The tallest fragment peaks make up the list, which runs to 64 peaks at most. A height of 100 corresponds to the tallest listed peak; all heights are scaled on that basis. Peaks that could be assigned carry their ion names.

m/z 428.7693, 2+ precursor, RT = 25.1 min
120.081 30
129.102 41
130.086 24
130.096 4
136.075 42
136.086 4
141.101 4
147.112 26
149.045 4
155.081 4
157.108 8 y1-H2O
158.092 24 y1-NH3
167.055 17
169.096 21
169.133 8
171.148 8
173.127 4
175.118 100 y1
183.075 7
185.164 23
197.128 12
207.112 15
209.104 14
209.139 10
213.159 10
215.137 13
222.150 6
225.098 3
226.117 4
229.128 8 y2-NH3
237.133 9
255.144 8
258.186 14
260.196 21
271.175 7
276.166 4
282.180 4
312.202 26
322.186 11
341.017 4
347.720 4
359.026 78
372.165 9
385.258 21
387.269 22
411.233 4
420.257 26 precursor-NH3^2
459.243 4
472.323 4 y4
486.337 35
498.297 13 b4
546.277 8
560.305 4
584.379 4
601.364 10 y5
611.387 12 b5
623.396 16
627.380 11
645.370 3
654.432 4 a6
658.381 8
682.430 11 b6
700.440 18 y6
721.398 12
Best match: RVEILAR (secure)
Mods: none | Precursor mass error: -5.8 ppm | Matched intensity: 25% | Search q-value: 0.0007 | Protein match: VPS35 endosomal protein-sorting factor-like (Vps35l, Q8BWQ6) | Residues: 121-127 | Organism: Mus musculus

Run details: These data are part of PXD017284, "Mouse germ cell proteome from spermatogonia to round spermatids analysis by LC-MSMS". The sample was sourced from Mus musculus. Recorded for this sample: material: male germ cells; fraction: fraction 4. Proteins were digested with trypsin. Acquired on Q Exactive HF with HCD.